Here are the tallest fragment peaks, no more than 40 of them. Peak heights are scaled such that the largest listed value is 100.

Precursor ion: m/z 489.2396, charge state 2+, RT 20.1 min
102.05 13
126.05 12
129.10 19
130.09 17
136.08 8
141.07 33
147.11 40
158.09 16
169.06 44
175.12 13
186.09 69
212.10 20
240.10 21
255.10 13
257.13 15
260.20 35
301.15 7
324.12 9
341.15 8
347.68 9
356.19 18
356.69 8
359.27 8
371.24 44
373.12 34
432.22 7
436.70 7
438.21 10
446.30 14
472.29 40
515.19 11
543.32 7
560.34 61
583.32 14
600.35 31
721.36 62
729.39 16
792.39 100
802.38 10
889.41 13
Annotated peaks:
| m/z | ion |
|---|---|
| 147.11 | y1 |
| 260.20 | y2 |
| 359.27 | y3 |
| 446.30 | y4 |
| 560.34 | y5 |
| 721.36 | y6 |
| 792.39 | y7 |
| 186.09 | b2 |
| 257.13 | b3 |
| 129.10 | y1-18 |
| 130.09 | y1-17 |
| 543.32 | y5-17 |
| 889.41 | y8-17 |
| 169.06 | b2-17 |
| 240.10 | b3-17 |
| 158.09 | a2 |
| 301.15 | NSV internal |
Assignment: ANAC(+58.01)NSVIK
Match probability: 99%
Calculated mass: 976.4648 Da | Precursor error: -0.1 ppm | Bond coverage: 7 of 8 | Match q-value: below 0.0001 | Order taken from the database: A1-N2

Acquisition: Sample: Sus scrofa. The sample: material: vocal fold; treatment: native (not decellularized). Proteolytic enzyme: trypsin. Data were collected on Orbitrap Fusion.